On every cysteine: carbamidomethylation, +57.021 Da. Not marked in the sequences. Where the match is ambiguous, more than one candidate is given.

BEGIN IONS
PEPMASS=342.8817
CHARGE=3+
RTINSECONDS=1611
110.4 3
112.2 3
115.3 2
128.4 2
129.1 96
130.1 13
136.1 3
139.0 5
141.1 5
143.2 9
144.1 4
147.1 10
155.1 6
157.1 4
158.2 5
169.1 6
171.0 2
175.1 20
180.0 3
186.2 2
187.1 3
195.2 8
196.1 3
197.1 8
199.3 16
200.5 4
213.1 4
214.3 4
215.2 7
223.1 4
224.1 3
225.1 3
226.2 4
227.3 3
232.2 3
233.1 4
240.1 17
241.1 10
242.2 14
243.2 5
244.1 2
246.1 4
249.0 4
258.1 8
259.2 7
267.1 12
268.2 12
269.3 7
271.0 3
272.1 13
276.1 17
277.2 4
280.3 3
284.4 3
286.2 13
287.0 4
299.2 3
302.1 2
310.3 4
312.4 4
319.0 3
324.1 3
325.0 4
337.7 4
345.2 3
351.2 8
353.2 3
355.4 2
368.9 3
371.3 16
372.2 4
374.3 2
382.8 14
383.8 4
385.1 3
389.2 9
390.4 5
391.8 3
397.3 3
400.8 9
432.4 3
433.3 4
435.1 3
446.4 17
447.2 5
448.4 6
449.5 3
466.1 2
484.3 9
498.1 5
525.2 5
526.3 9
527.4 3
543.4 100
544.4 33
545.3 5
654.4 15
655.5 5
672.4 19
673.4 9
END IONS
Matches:
  LLKEPGLTR (confidence 99%)
Mods: none
Monoisotopic mass: 1025.6233 Da
Bond coverage: 7 of 8
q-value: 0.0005
Fragment assignments: y1 at 175.1, y3^2 at 195.2, a2 at 199.3, y2-18 at 258.1, y5^2 at 272.1, y2 at 276.1, y3-18 at 371.3, y3 at 389.2, y7^2 at 400.8, y4 at 446.4, y4 iso1 at 447.2, b4 at 484.3, y5 at 543.4, y5 iso1 at 544.4, y6 at 672.4, y6 iso1 at 673.4

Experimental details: Sample organism: Methylorubrum extorquens PA1. Experimental condition: strain: PA1; material: bacterial cells. The enzyme used for digestion was trypsin. Fragmentation: HCD; instrument: Orbitrap Fusion. Fragment m/z values are accurate only to about 0.5.